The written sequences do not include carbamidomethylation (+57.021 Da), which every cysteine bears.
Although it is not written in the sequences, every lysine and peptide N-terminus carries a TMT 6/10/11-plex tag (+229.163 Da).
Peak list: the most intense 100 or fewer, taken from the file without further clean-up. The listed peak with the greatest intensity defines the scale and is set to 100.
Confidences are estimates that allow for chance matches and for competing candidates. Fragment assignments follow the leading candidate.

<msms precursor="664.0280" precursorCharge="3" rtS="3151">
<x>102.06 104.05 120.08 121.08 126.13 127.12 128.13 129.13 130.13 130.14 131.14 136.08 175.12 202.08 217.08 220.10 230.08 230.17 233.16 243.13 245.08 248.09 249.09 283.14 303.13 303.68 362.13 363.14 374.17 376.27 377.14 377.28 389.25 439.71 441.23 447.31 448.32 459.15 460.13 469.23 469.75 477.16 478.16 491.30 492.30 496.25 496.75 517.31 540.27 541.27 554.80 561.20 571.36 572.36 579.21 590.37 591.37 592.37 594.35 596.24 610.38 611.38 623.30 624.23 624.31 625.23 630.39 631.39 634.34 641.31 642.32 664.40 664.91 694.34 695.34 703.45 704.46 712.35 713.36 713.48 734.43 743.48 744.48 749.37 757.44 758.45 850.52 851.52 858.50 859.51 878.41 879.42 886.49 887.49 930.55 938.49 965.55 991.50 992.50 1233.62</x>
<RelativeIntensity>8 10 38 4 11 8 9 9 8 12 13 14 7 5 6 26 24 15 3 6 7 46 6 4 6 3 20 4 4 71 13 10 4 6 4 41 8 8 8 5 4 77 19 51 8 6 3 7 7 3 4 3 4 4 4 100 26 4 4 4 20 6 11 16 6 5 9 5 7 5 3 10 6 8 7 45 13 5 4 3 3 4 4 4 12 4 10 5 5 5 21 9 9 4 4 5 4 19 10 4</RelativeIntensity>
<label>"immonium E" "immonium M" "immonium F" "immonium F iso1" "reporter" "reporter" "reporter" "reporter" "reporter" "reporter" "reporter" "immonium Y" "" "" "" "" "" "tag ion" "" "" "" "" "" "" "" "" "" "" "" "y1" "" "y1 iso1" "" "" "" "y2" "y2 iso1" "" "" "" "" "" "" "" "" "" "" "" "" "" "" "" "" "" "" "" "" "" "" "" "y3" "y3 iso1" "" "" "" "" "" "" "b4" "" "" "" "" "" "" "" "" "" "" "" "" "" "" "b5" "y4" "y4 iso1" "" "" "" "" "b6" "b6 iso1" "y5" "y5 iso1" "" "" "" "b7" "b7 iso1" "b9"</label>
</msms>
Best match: TM[Oxidation]GVDELIEFYAK - very strong
PTMs: oxidation on M2; Mass error: +4.4 ppm; Bonds covered: 9 of 12; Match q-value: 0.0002; Source protein: Enolase (eno, A0A6P1ZJP1); Species: Oceanidesulfovibrio marinus; Observed mass: 1989.062 Da; Order not fixed by the main ion series: T1-V4

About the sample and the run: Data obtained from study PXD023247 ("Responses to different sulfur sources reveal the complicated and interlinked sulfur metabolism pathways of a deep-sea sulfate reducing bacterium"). The material is from Oceanidesulfovibrio marinus. Conditions of this sample: run type: fraction series; strain: CS1; material: cells. Peptides were generated by digestion with trypsin. Recorded with HCD fragmentation (instrument: Q Exactive Plus).